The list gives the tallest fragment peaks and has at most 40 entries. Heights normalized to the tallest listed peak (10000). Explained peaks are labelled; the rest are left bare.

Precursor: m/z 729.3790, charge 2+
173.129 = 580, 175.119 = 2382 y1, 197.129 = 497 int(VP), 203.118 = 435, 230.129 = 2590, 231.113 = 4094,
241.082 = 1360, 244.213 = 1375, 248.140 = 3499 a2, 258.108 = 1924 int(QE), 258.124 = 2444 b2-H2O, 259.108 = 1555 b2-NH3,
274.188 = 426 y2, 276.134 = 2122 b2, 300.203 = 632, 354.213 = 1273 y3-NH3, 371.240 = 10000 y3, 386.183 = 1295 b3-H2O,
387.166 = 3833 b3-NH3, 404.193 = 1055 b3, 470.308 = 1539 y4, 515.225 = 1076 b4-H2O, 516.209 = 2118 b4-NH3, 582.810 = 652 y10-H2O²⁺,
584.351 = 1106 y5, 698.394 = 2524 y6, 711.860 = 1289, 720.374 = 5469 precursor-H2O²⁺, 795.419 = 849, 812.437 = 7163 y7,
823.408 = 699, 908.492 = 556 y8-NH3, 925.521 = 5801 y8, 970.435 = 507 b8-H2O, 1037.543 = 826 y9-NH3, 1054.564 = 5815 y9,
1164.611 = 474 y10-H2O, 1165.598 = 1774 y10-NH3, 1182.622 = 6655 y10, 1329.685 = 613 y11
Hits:
  QFQELNNNVPVR (confidence 99%)
Formula: C63H100N20O20
Calculated mass: 1456.7423 Da
Backbone bonds with an ion: 11 of 11
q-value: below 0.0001
Residues whose order the peaks leave open: none

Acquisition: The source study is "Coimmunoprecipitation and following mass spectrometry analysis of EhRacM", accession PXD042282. The sample comes from Entamoeba histolytica HM-1:IMSS. Peptides were produced with trypsin as the protease. Instrument | Orbitrap Fusion Lumos.